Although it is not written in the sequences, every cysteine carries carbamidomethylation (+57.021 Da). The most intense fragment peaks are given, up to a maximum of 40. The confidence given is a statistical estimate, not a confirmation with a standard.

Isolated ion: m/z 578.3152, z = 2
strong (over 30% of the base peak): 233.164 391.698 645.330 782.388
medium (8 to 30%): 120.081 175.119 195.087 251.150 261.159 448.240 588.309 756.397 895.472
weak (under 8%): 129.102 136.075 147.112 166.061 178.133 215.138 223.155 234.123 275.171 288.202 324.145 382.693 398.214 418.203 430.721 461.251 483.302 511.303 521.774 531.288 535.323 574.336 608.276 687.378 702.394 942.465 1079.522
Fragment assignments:
* 175.119 = y(1) +R
* 418.203 = y(4) +AGD
* 531.288 = y(5) +L
* 588.309 = y(6) +G
* 645.330 = y(7) +G
* 782.388 = y(8) +H
* 391.698 = y(8)++
* 895.472 = y(9) +I
* 448.240 = y(9)++
* 521.774 = y(10)++ +F
* 261.159 = b(2) +LF
* 511.303 = b(4) +IH
* 382.693 = y(8)-H2O++
* 233.164 = a(2)
* 195.087 = internal-HG
* 223.155 = internal-IH-CO
* 251.150 = internal-IH
* 120.081 = immonium F
Match: LFIHGGLAGDR [0.99]
Modified residues: none | Chemical formula: C52H82N16O14 | Intensity explained: 80% | Source protein: Rab9 effector protein with kelch motifs (RABEPK, Q7Z6M1) | Taxon: Homo sapiens | Measured neutral mass: 1154.616 Da | Stretches of unproven order: A8-D10

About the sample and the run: The sample was obtained from Homo sapiens. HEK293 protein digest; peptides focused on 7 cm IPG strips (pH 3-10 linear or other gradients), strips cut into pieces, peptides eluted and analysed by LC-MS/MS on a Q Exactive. Sample conditions: run type: fraction series; strain: HEK293; material: cells; dose: 250 µg peptide; fraction: 06. The proteins were cleaved with trypsin. The fragmentation method was HCD.